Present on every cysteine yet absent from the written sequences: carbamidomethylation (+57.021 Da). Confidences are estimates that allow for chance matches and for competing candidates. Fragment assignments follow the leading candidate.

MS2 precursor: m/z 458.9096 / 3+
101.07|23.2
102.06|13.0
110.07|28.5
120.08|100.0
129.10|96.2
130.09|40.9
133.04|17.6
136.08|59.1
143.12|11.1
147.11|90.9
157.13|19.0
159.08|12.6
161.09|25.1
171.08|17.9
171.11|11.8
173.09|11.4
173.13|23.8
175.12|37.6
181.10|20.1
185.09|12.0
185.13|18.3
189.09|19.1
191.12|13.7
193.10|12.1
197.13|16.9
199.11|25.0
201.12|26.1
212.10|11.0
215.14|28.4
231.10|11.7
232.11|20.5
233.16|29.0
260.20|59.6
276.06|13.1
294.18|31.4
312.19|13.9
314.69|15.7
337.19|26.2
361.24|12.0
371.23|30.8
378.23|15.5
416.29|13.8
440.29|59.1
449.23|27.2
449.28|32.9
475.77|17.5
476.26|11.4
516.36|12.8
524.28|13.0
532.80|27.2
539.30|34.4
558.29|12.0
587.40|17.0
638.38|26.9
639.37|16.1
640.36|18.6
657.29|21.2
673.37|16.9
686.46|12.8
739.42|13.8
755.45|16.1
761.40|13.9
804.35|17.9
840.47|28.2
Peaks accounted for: y1 +R (175.12) | y4 +NLH (539.30) | y6 +TV (739.42) | y7 +T (840.47) | b2 +TS (189.09) | b2-H2O (171.08) | a2 (161.09) | Imm-Q (101.07) | Imm-H (110.07) | Imm-F (120.08)
Best candidate: TSAFQTTVNLHR, 0.99
Elemental formula: C59H95N19O19
Theoretical neutral mass: 1373.7052 Da
Mass error: +1.3 ppm
Share of listed intensity explained: 20%
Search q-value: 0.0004
Protein match: Vitellogenin domain-containing protein (A0A7M7GF21)
Location: 721-732
Organism: Nasonia vitripennis

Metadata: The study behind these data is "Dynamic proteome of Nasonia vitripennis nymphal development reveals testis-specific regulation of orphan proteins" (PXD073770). Source species: Nasonia vitripennis. Protease for the digest: trypsin. Tandem mass spectra were obtained on Q Exactive HF.